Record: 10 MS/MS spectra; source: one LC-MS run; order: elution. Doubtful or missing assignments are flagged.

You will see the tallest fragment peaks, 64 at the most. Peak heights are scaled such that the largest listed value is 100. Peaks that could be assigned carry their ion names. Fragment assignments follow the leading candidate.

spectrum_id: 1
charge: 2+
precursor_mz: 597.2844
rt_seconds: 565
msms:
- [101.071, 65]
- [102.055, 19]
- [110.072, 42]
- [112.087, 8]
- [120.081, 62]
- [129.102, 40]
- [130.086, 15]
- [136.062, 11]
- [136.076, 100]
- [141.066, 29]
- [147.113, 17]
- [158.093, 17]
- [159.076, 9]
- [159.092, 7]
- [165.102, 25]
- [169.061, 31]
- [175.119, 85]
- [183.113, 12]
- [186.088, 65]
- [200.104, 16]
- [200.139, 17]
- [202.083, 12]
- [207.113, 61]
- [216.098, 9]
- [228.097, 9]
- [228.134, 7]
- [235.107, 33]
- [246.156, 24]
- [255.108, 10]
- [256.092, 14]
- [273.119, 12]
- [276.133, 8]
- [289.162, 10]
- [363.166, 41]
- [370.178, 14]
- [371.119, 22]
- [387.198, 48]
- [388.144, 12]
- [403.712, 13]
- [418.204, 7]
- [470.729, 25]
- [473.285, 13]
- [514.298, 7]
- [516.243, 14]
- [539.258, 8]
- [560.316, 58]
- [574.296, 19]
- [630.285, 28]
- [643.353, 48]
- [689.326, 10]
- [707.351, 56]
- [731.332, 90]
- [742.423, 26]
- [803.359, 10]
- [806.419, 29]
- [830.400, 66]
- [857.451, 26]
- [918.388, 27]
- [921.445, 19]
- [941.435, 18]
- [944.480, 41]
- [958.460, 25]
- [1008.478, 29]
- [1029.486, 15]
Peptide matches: no peptide assigned
A peptide near this m/z would explain some peaks: FQDNDGVENR, charge 2, m/z 597.26; its peaks: 175.119 y1, 276.133 b2, 289.162 y2, 418.204 y3, 574.296 y5, 689.326 y6, 803.359 y7, 918.388 y8

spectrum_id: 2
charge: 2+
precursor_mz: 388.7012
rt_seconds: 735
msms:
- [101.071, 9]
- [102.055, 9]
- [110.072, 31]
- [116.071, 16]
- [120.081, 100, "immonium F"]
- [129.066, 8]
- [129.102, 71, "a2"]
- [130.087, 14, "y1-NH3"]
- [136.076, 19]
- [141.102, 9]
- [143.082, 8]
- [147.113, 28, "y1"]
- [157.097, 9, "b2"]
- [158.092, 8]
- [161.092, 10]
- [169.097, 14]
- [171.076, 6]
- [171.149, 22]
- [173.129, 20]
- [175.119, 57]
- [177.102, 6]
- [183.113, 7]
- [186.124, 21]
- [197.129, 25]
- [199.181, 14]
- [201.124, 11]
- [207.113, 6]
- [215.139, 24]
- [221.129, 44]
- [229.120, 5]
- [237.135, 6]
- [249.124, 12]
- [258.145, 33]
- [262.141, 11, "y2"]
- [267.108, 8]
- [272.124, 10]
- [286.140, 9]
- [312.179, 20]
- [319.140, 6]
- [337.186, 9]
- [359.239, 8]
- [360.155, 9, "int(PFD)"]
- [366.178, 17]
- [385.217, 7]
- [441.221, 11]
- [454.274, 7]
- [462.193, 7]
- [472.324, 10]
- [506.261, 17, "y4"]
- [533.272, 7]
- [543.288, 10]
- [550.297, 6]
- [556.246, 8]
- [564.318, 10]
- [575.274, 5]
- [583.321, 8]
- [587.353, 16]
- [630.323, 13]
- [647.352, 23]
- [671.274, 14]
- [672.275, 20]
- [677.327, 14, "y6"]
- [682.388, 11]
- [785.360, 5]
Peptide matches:
- VGNPFDK (leaning)

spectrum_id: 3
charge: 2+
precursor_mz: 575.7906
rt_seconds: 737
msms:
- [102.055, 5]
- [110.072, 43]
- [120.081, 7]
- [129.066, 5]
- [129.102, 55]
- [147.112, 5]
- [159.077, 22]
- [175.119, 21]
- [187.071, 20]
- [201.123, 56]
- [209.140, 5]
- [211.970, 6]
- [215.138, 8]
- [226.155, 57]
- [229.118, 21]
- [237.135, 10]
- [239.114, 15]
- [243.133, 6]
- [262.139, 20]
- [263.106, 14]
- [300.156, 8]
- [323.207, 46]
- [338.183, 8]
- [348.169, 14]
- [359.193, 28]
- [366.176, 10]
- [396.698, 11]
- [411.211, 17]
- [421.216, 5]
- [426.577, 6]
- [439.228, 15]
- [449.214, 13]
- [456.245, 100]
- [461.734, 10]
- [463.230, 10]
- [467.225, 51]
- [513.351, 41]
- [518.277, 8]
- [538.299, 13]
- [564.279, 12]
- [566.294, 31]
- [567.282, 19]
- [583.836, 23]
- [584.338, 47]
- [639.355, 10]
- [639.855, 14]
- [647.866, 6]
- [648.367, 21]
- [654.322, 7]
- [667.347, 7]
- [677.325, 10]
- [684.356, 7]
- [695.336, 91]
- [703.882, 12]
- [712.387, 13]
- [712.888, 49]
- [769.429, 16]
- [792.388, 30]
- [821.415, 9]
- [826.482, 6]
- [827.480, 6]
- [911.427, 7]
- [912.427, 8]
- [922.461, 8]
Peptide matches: unassigned

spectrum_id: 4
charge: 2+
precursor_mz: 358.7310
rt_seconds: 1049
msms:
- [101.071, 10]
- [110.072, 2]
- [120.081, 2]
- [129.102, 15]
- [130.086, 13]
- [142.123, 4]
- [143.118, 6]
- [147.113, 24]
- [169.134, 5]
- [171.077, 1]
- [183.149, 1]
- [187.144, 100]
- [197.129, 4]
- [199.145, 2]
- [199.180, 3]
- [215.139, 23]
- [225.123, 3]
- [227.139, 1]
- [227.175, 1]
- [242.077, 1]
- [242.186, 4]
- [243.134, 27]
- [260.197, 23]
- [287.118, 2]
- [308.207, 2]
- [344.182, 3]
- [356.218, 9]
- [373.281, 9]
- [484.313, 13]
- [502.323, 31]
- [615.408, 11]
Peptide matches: none found

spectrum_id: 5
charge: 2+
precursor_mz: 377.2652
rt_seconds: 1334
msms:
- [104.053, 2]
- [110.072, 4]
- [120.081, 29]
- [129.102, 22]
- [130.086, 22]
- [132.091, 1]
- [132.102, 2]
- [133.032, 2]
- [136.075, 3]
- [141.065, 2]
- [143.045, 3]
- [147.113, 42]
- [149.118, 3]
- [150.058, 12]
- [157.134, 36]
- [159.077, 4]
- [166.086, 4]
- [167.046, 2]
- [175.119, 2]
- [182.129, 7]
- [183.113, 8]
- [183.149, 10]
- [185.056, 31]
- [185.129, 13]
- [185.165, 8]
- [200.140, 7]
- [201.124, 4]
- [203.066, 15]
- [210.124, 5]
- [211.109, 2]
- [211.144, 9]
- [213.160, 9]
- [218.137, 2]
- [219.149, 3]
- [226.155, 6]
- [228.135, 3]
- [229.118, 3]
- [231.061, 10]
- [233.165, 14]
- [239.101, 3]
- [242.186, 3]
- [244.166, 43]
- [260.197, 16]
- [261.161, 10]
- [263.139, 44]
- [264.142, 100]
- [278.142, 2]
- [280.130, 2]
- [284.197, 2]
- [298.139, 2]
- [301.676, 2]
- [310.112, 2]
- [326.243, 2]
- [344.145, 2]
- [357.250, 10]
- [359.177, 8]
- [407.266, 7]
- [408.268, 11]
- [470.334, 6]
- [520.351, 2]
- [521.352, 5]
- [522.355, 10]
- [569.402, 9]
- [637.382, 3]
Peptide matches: unassigned

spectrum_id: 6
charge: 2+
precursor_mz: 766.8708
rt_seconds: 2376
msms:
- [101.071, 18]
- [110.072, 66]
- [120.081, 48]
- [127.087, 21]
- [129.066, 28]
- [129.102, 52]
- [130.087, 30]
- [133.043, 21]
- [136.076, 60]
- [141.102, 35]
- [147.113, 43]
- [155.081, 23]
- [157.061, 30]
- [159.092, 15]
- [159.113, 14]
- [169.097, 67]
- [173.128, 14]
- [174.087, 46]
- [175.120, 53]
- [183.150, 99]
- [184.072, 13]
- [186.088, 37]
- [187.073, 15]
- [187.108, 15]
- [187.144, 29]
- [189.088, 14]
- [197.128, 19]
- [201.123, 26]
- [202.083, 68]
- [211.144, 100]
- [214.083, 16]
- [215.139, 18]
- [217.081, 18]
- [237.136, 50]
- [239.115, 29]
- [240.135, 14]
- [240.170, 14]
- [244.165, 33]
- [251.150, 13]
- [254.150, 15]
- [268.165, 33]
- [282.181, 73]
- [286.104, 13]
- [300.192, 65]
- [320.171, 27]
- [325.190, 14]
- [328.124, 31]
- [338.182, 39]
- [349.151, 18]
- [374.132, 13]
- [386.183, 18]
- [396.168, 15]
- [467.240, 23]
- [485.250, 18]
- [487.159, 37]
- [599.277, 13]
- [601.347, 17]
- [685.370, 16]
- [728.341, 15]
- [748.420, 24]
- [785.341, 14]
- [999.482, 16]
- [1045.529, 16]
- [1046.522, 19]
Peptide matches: no reliable match

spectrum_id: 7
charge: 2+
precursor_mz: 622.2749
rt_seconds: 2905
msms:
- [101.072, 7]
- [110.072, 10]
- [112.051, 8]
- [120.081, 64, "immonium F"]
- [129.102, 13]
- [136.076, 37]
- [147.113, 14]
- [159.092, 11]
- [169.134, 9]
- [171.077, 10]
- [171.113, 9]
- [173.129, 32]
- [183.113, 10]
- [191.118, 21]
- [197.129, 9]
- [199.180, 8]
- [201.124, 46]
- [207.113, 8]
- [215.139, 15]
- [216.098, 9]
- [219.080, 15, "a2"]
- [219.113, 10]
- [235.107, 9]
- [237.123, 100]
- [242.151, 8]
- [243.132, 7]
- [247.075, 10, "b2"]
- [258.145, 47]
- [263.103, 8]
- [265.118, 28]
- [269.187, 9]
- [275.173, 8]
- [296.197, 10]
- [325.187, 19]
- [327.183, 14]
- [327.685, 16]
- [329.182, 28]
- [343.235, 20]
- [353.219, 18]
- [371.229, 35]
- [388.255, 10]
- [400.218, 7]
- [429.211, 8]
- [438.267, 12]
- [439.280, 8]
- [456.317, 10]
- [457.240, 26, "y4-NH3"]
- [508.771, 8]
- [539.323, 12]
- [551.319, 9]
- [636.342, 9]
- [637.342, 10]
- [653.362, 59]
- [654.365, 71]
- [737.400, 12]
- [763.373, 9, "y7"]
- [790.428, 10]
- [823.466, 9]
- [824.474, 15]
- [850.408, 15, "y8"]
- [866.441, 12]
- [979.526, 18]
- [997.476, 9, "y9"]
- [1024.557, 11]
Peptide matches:
- DMFSSAMEVAR (tentative)

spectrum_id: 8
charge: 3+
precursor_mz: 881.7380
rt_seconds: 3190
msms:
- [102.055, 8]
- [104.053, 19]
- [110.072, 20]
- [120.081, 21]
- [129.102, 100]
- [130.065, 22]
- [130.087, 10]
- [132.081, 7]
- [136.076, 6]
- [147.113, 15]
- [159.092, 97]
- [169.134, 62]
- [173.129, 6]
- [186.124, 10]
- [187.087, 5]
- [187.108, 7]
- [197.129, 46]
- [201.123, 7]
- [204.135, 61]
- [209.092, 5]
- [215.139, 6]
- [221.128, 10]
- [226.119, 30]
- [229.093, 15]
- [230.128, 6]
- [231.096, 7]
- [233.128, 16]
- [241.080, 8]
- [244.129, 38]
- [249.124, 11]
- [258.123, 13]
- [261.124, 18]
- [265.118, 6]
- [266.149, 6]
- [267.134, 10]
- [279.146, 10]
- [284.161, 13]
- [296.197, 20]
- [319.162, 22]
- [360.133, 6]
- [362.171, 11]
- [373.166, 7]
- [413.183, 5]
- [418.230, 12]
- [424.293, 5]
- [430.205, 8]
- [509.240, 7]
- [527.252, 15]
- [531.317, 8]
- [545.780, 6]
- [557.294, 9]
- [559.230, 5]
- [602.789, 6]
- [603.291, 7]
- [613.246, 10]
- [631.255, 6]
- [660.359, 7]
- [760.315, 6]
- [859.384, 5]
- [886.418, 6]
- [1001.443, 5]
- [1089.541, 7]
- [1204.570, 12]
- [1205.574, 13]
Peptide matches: no reliable match
A peptide near this m/z would explain some peaks: EEDKEFVNNMWAWDKPVVVNGEDKEIVDGK, charge 4, m/z 880.67; its peaks: 147.113 y1, 204.135 y2, 319.162 y3, 418.230 y4, 531.317 y5, 631.255 b5, 660.359 y6, 1089.541 y10

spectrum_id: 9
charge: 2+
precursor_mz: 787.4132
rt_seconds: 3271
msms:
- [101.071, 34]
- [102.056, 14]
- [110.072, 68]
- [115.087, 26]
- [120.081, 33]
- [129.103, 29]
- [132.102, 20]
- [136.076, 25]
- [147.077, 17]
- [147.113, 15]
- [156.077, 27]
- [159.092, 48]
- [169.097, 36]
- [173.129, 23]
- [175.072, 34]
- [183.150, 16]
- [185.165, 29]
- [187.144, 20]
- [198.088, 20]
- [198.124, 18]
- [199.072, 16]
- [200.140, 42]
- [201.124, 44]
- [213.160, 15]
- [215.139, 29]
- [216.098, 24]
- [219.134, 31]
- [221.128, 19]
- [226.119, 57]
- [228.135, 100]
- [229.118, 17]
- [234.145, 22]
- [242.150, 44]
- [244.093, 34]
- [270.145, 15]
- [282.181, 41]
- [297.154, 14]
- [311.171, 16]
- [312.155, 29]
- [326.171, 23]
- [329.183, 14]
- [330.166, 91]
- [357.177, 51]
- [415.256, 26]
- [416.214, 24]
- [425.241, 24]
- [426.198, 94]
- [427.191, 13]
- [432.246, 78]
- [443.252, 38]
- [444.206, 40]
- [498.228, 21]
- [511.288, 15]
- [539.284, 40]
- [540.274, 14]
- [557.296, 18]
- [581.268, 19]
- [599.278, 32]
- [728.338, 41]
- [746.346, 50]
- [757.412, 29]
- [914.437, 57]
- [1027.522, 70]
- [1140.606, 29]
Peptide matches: none found

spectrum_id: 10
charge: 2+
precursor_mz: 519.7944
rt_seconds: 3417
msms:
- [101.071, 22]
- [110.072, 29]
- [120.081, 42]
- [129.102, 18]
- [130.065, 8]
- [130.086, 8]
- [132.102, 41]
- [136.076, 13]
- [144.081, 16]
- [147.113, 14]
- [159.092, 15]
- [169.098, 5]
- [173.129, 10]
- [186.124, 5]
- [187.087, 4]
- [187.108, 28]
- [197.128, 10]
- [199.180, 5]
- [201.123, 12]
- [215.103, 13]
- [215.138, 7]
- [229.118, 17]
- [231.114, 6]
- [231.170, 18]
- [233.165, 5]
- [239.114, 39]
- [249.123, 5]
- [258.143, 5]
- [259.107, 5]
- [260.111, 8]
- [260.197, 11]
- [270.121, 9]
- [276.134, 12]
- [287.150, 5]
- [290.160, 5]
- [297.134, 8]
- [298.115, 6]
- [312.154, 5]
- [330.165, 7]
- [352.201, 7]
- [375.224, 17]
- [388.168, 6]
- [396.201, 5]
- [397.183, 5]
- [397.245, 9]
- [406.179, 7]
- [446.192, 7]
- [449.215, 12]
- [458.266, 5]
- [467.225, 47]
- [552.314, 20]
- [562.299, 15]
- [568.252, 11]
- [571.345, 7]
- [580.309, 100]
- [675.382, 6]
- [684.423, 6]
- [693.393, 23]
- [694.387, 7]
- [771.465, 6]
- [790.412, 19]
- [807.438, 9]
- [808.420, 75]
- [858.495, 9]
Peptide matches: none found

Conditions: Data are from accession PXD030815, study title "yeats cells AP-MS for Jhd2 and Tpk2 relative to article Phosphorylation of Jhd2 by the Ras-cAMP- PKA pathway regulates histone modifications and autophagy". The sample is from Saccharomyces cerevisiae. Yeast grown in YPD to OD600 1.0; bead-beater lysis; anti-FLAG or IgG bead pull-down of tagged bait; on-bead reduction, alkylation, trypsin digestion; C18 desalting; nanoLC (PepMap C18, 70 min gradient) on Q Exactive HF, DDA; Proteome Discoverer search with phosphosites. Sample conditions: material: affinity-purified protein complexes from cell lysate; medium: YPD rich medium; time: grown to OD600 1.0; extract: anti-FLAG or IgG bead affinity purification, on-bead trypsin digest. The protein sample was treated with trypsin for digestion. Instrument used: Q Exactive HF. Fragmentation used: HCD.